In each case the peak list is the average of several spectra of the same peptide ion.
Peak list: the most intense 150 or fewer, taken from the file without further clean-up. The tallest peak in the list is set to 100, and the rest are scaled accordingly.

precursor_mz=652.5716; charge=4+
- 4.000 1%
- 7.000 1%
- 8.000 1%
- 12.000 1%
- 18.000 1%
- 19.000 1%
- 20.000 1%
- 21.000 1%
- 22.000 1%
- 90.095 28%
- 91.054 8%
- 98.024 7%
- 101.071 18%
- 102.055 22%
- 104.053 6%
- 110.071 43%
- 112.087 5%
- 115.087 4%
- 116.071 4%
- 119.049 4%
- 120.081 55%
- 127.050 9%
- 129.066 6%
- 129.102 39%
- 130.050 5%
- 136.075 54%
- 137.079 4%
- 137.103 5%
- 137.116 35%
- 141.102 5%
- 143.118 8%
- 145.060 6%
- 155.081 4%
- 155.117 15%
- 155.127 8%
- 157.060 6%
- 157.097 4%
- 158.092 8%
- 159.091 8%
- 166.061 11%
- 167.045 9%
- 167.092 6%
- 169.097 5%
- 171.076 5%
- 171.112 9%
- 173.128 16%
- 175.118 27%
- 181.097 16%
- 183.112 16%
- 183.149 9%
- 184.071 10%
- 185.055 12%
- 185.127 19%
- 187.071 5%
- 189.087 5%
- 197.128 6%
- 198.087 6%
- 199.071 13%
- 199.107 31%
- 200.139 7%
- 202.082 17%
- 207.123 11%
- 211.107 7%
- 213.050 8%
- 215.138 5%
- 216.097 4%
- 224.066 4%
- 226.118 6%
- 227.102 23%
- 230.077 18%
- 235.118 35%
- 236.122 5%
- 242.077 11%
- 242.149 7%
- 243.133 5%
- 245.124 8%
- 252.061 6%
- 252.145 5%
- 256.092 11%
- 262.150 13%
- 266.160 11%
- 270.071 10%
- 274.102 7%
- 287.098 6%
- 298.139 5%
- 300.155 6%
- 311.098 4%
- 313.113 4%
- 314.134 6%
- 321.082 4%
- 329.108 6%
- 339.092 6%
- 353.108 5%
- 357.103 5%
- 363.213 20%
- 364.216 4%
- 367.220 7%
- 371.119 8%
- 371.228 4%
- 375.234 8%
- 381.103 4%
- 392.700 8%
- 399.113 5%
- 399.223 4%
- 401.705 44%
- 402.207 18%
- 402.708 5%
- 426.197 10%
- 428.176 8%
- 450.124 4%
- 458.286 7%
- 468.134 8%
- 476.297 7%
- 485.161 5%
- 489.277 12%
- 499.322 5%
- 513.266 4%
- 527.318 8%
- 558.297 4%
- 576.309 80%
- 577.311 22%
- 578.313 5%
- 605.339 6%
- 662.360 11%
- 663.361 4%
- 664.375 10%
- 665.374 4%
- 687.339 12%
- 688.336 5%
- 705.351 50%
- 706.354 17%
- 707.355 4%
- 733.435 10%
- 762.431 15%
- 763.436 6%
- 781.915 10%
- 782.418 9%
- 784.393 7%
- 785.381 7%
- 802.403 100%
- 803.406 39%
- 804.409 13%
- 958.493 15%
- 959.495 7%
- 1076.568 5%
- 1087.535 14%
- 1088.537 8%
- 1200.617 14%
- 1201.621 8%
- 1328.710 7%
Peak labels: y1 at 175.12, y2 at 262.15, y3 at 375.23, y4 at 489.28, y5 at 576.31, y6 at 705.35, y7 at 802.40, y7 2+ at 401.71, y9 at 958.49, y10 at 1087.54, y11 at 1200.62, y12 at 1328.71, y14 2+ at 781.92, b2 at 230.08, b3 at 287.10, y1-NH3 at 158.09, y2-NH3 at 245.12, y5-H2O at 558.30, y6-H2O at 687.34, y7-H2O at 784.39, y7-NH3 at 785.38, y7-H2O 2+ at 392.70, b2-NH3 at 213.05, b3-NH3 at 270.07, b4-NH3 at 357.10, b5-H2O at 485.16, a2 at 202.08, internal-GSE-H2O at 256.09, internal-GSE at 274.10, internal-IEG at 300.16, internal-PES at 314.13, internal-PHK at 363.21, internal-KIE at 371.23, internal-IEGV at 399.22, internal-PESN at 428.18, internal-PHKI at 476.30, internal-PHKIE at 605.34, internal-PHKIEG at 662.36, imm. Q at 101.07, imm. E at 102.06, imm. H at 110.07, imm. R-NH3 at 112.09, internal-PHK isotope at 364.22, y7 2+ isotope at 402.21, y7 2+ 2nd isotope at 402.71, y5 isotope at 577.31, y5 2nd isotope at 578.31, internal-PHKIEG isotope at 663.36, y6-H2O isotope at 688.34, y6 isotope at 706.35, y6 2nd isotope at 707.36, y14 2+ isotope at 782.42, y7 isotope at 803.41, y7 2nd isotope at 804.41, y9 isotope at 959.50, y10 isotope at 1088.54, y11 isotope at 1201.62
Sequence: NN[Deamidated]GSEVQSLDPHKIEGVPESNISR
Confidence: medium
Other contenders: N[Deamidated]NGSEVQSLDPHKIEGVPESNISR (very low)
Species: Escherichia coli

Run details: Material from Escherichia coli was analysed. Method used for fragmentation: HCD.